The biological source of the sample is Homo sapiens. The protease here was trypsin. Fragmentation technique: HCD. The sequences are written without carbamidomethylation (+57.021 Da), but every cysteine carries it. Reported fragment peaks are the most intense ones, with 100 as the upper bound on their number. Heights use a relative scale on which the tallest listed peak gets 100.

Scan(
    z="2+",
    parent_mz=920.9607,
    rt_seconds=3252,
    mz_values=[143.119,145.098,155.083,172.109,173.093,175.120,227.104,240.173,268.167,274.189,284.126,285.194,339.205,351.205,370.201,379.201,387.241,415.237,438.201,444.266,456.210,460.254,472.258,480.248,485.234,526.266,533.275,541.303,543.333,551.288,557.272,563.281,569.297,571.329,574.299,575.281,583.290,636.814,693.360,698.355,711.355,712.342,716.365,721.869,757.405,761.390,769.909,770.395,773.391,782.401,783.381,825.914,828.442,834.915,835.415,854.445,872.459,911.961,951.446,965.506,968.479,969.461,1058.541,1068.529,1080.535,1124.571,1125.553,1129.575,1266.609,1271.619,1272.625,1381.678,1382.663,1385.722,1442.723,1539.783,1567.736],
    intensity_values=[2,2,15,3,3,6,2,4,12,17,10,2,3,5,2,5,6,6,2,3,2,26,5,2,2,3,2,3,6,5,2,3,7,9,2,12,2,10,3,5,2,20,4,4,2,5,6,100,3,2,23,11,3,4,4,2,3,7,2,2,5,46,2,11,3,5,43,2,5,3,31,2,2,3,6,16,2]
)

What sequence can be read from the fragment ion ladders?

In neutral form, the 2+ precursor at m/z 920.9607 has a mass of 1839.907 Da.

y ladder (C-terminus first), start = water + proton (19.018):
y1 175.120: +156.102 = R
y2 274.189: +99.069 = V
y? 460.254: +186.065 = maybe W, or A + D, or E + G; order not shown
y? 575.281: +115.027 = perhaps D
y? 712.342: +137.061 = H
y? 783.381: +71.039 = A
y? 969.461: +186.080 = W
y? 1068.529: +99.068 = V
y? 1125.553: +57.024 = G
y? 1272.625: +147.072 = F
y? 1442.723: +170.098 = maybe A + V, or G + L/I; order not shown
y? 1539.783: +97.060 = P
From the last y ion to the intact peptide (MH+): 301.13 = a gap that this step does not resolve

b ladder, starting at 1.007 for a proton, read from the N-terminus:
b2 173.093: +172.086 = maybe A + T; order not shown
b? 456.210: +283.117 = maybe P + W; order not shown
b? 569.297: +113.087 = L/I
b? 716.365: +147.068 = F
b? 773.391: +57.026 = G
b? 872.459: +99.068 = V
b? 1058.541: +186.082 = W
b? 1129.575: +71.034 = A
b? 1567.736: +438.161 = a gap that this step does not resolve
The whole peptide (MH+ - H2O) lies 255.17 above the last b ion, matching maybe R + V; order not shown

Given the precursor mass, the b ion at 173.093 and the y ion at 1539.783 break bonds that are 129.05 apart: E
Given the precursor mass, the b ion at 456.210 and the y ion at 1442.723 break bonds that are 57.01 apart: G

Together the steps give <172.086>EPGLFGVWAH<115.027><186.065>VR, with each open stretch written as its mass. I and L are not distinguished.

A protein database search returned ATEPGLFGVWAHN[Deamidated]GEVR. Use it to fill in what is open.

AT weighs 172.085, for the gap of 172.086.
N[Deamidated] weighs 115.027, for the gap of 115.027.
GE weighs 186.064, for the gap of 186.065.
Total: 1839.890 Da calculated, 1839.907 Da from the precursor.

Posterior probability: 99%
Peak identities:
y1 175.120
y2 274.189
y4 460.254
y5 575.281
y6 712.342
y7 783.381
y8 969.461
y8++ 485.234
y9 1068.529
y10 1125.553
y10++ 563.281
y11 1272.625
y11++ 636.814
y12++ 693.360
y13 1442.723
y13++ 721.869
y14 1539.783
y14++ 770.395
y15++ 834.915
b2 173.093
b5 456.210
b6 569.297
b7 716.365
b8 773.391
b9 872.459
b10 1058.541
b11 1129.575
b15 1567.736
y5-H2O 557.272
y8-H2O 951.446
y14-H2O++ 761.390
y15-H2O++ 825.914
b2-H2O 155.083
b3-H2O 284.126
b5-H2O 438.201
b6-H2O 551.288
b7-H2O 698.355
b9-H2O 854.445
a2 145.098
a6 541.303
prec-H2O++ 911.961
int(EP) 227.104
int(PGL) 268.167
int(PGLF) 415.237
int(PGLFG) 472.258
int(PGLFGV) 571.329
y15++ iso1 835.415